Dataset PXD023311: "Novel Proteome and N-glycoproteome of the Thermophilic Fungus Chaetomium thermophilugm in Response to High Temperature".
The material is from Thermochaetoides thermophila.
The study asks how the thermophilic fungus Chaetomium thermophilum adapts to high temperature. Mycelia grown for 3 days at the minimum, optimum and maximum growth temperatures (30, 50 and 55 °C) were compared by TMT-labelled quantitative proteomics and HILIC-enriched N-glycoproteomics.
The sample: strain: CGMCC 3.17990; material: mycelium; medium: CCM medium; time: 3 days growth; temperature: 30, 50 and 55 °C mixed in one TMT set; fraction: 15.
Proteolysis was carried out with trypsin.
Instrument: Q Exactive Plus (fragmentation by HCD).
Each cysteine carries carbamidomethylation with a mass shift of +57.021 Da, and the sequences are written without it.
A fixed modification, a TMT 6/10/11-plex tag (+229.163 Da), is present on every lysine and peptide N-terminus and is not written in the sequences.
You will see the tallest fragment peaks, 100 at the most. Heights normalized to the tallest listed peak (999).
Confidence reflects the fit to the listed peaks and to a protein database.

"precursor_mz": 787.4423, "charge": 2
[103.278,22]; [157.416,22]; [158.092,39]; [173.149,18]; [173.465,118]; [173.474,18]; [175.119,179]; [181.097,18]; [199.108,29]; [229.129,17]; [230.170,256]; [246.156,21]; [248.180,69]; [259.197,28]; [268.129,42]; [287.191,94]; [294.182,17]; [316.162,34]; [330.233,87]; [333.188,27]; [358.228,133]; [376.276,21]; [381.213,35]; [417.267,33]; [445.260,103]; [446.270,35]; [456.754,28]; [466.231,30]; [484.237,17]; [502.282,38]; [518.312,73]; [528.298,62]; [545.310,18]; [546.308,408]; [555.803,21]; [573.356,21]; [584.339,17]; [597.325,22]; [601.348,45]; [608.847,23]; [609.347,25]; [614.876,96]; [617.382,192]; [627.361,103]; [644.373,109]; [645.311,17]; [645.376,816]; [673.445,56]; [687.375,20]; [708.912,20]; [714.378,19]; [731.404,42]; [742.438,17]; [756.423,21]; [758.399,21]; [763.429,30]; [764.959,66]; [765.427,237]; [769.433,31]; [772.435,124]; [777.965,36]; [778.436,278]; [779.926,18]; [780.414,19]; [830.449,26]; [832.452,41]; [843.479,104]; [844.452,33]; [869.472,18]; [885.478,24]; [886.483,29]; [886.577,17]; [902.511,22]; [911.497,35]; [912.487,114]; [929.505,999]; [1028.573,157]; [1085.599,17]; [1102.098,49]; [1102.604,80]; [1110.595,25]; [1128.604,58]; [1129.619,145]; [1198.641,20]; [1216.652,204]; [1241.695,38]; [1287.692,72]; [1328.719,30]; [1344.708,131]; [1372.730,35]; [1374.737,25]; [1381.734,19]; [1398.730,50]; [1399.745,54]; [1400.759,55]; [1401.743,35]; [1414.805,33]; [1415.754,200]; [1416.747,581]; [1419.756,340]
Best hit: GASTVPTSPTLSAR
Match confidence: 99%
Theoretical neutral mass: 1572.8674 Da; Precursor error: +1.7 ppm; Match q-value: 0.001; Taxon: Chaetomium thermophilum; Precursor neutral mass: 1572.870 Da
Labelled peaks: y1-NH3 = 158.09; y1 = 175.12; int. PT-H2O = 181.10; int. PT = 199.11; y2-NH3 = 229.13; whole tag = 230.17; y2 = 246.16; a1 = 259.20; b1 = 287.19; y3-NH3 = 316.16; a2 = 330.23; y3 = 333.19; b2 = 358.23; a3 = 417.27; b3 = 445.26; y4 = 446.27; int. PTSPT = 484.24; a4 = 518.31; b4-H2O = 528.30; b4 = 546.31; int. PTSPTL = 597.33; a5 = 617.38; b5-H2O = 627.36; y6 = 644.37; b5 = 645.38; y7-NH3 = 714.38; y7 = 731.40; parent-H2O++ = 778.44; y8 = 832.45; b7 = 843.48; y9-H2O = 911.50; y9 = 929.51; y10 = 1028.57; b10-H2O = 1110.60; b10 = 1128.60; y11 = 1129.62; y12-H2O = 1198.64; y12 = 1216.65; b11 = 1241.70; y13 = 1287.69; b12 = 1328.72